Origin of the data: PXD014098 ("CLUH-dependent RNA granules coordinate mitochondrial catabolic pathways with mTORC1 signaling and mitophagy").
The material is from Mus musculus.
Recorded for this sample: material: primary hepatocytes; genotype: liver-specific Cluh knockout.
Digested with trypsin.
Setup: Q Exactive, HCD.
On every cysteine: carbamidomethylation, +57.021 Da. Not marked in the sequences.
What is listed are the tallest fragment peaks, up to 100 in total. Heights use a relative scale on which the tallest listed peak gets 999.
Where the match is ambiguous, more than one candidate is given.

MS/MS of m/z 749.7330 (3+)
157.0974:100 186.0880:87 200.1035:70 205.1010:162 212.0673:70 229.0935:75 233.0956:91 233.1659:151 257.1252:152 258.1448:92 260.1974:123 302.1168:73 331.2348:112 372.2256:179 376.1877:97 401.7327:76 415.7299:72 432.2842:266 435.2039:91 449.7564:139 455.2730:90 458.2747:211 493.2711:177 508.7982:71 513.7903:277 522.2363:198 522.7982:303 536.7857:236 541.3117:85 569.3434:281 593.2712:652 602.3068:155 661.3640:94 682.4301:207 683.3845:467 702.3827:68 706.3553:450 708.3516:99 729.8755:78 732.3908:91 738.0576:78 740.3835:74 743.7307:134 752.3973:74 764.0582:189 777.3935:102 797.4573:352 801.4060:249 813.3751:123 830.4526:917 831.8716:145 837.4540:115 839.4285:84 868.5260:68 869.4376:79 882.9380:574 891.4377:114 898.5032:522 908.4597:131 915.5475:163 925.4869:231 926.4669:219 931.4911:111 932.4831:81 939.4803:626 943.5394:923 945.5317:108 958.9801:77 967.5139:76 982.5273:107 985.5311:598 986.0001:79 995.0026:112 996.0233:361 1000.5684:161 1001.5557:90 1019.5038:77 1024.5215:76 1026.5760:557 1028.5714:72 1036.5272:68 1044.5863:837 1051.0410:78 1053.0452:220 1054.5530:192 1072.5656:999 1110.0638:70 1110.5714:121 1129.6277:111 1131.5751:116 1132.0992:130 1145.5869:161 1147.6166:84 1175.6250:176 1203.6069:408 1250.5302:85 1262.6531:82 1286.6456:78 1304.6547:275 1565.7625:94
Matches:
1. GAAVRLDFLTMSSTDLHTALK (confidence 99%)
Monoisotopic mass: 2246.1729 Da; Bond coverage: 16 of 20; Taxon: Mus musculus; Neutral mass: 2246.177 Da; Residues the ladder does not order: G1-A3, V4-R5, L6-D7
Interpreted peaks: {"260.1974": "y2", "331.2348": "y3", "432.2842": "y4", "569.3434": "y5", "682.4301": "y6", "797.4573": "y7", "898.5032": "y8", "449.7564": "y8++", "985.5311": "y9", "493.2711": "y9++", "1072.5656": "y10", "536.7857": "y10++", "1203.6069": "y11", "602.3068": "y11++", "1304.6547": "y12", "200.1035": "b3", "455.2730": "b5", "683.3845": "b7", "830.4526": "b8", "415.7299": "b8++", "943.5394": "b9", "1044.5863": "b10", "522.7982": "b10++", "1175.6250": "b11", "1262.6531": "b12", "1565.7625": "b15", "908.4597": "b17++", "958.9801": "b18++", "1051.0410": "b20++", "967.5139": "y9-H2O", "1054.5530": "y10-H2O", "1286.6456": "y12-H2O", "1026.5760": "b10-H2O", "513.7903": "b10-H2O++", "915.5475": "a9", "743.7307": "prec-H2O+++", "205.1010": "int TM-CO", "233.0956": "int TM", "376.1877": "int LDF"}